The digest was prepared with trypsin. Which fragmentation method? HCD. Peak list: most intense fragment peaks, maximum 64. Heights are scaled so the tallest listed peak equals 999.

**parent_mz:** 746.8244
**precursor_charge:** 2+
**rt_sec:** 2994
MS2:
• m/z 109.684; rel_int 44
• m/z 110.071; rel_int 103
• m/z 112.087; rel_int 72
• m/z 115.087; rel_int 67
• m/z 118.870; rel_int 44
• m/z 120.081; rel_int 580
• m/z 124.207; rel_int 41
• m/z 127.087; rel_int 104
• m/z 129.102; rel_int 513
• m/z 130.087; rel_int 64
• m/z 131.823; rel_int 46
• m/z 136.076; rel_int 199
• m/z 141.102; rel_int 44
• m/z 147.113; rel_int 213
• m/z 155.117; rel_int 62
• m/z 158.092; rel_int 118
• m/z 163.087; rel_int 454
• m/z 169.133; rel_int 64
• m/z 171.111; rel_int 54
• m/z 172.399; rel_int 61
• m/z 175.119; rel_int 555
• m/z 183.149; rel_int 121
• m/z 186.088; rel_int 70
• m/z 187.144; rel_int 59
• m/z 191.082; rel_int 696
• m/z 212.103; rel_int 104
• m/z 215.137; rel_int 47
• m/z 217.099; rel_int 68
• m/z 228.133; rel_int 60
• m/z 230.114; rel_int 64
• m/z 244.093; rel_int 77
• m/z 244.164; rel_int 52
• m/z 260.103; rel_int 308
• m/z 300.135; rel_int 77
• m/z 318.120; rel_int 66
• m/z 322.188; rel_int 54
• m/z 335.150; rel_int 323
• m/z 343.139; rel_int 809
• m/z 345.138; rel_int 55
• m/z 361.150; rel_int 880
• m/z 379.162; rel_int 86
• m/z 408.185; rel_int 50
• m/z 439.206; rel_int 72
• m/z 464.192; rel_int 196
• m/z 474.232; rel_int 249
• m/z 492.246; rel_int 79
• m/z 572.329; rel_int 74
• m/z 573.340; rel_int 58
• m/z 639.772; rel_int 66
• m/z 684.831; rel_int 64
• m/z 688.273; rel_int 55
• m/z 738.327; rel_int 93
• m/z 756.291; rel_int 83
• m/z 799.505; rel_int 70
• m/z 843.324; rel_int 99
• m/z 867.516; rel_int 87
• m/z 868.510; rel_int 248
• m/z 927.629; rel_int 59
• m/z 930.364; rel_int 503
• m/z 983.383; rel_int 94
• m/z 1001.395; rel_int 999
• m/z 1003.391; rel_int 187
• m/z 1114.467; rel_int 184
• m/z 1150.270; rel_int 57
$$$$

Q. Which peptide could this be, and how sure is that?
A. [+43.0058]-FSTIASSYEEC[+57.0215]R
Chance of being right: 0.99

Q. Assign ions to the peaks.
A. 112.087 [imm(R-NH3)]; 120.081 [imm(F)]; 136.076 [imm(Y)]; 158.092 [y(1)-NH3]; 163.087 [a(1)]; 175.119 [y(1)]; 191.082 [b(1)]; 260.103 [b(2)-H2O]; 318.120 [y(2)-NH3]; 335.150 [y(2)]; 361.150 [b(3)-H2O]; 379.162 [b(3)]; 464.192 [y(3)]; 474.232 [b(4)-H2O]; 492.246 [b(4)]; 843.324 [y(6)]; 930.364 [y(7)]; 983.383 [y(8)-H2O]; 1001.395 [y(8)]

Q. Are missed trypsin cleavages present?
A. Count: 0.